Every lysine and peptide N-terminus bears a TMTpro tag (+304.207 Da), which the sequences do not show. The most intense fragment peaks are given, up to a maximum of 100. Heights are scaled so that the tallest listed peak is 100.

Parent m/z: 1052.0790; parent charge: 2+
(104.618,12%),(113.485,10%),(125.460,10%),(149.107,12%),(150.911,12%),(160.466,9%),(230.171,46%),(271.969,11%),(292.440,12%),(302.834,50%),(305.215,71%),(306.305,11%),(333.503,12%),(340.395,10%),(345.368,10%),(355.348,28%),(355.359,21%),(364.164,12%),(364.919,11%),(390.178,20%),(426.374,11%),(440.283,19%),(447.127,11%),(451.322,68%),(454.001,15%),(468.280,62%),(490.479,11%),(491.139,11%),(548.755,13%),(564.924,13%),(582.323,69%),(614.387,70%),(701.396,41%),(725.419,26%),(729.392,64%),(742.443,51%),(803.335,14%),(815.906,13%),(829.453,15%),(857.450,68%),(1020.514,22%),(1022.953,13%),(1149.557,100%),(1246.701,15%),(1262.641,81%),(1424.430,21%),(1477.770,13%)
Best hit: YNFQYELVQYK [0.99]
Modified residues: only the fixed ones; Calculated monoisotopic mass: 2102.1334 Da; Precursor error: +4.8 ppm; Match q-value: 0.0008; Observed mass: 2102.143 Da; Stretches of unproven order: none
Peak labels: b6 1149.557; b7 1262.641; whole tag 305.215; y2 614.387; b2 582.323; y1 451.322; b4 857.450; b3 729.392; b1 468.280; y3 742.443; a3 701.396; y3-NH3 725.419; b5 1020.514; internal-NFQ 390.178; a1 440.283; a4 829.453; y7 1246.701

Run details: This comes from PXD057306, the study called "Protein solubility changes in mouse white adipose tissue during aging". The sample was taken from Mus musculus. Experimental condition: run type: fraction series; material: white adipose tissue; fraction: basic pH reverse phase fraction 40. The proteins underwent trypsin digestion. Fragmentation: HCD; instrument: Q Exactive HF.